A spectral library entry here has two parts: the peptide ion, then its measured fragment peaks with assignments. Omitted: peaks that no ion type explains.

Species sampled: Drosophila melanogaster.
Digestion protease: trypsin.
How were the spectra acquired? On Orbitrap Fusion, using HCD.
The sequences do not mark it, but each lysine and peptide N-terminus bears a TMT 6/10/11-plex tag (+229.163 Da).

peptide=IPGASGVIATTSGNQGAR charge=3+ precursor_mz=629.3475
172.071 7 int. GN
175.119 21 y1
230.170 65 tag ion
303.177 7 y3
315.258 18 a1
343.253 52 b1
497.327 12 b3
545.276 11 y5
568.364 15 b4
602.299 29 y6
655.396 11 b5
689.331 40 y7
712.417 100 b6
783.491 20 a7
790.378 33 y8
811.486 82 b7
891.426 43 y9
924.570 8 b8
944.452 12 y10-H2O
962.463 39 y10
1075.546 10 y11
Estimated probability: 0.99

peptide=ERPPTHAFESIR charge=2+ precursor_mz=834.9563
175.119 100 y1
230.170 71 tag ion
288.202 18 y2
331.217 22 a1
359.212 25 b1
375.234 54 y3
474.265 15 b6 2+
498.286 30 b2-NH3
509.784 31 b7 2+
515.313 65 b2
583.319 19 b8 2+
647.839 37 b9 2+
648.340 43 b9 2+ 13C
655.849 18 y11 2+
682.350 21 b10-H2O 2+
691.356 24 b10 2+
691.856 26 b10 2+ 13C
826.441 81 precursor-NH3 2+
1137.573 16 y10-NH3
1154.593 90 y10
1155.596 99 y10 13C
Estimated probability: 0.99

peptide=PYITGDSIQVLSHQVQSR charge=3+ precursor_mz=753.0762
175.119 14 y1
200.139 8 int. QV-CO
225.098 15 int. SH
228.134 7 int. QV
230.170 51 tag ion
262.150 8 y2
266.124 10 int. HQ
274.103 12 int. TGD
353.156 12 int. SHQ
377.700 12 y6 2+
390.209 12 y3
462.290 10 a2
466.240 8 int. LSHQ
489.277 26 y4
490.285 39 b2
575.374 11 a3
600.308 7 y5-NH3
603.369 63 b3
617.335 40 y5
704.417 27 b4
761.438 12 b5
841.426 79 y7
876.465 87 b6
935.502 14 a7
945.486 38 b7-H2O
954.510 64 y8
963.496 100 b7
1048.586 12 a8
1053.578 33 y9
1058.570 10 b8-H2O
1076.580 30 b8
1164.612 10 y10-NH3
1181.636 21 y10
1204.638 22 b9
1205.641 22 b9 13C
Estimated probability: 0.99

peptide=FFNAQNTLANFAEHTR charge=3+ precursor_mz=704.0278
120.081 23 imm. F
175.119 31 y1
216.098 12 int. NT
230.170 46 tag ion
276.166 10 y2
377.238 38 b1
396.198 10 y3-NH3
413.225 26 y3
524.306 40 b2
542.268 15 y4
613.305 31 y5
638.349 100 b3
681.391 19 a4
709.386 62 b4
760.373 23 y6
809.450 10 a5
837.445 51 b5
874.416 39 y7
928.426 10 y8-NH3
945.453 61 y8
951.488 18 b6
1058.537 22 y9
Estimated probability: 0.99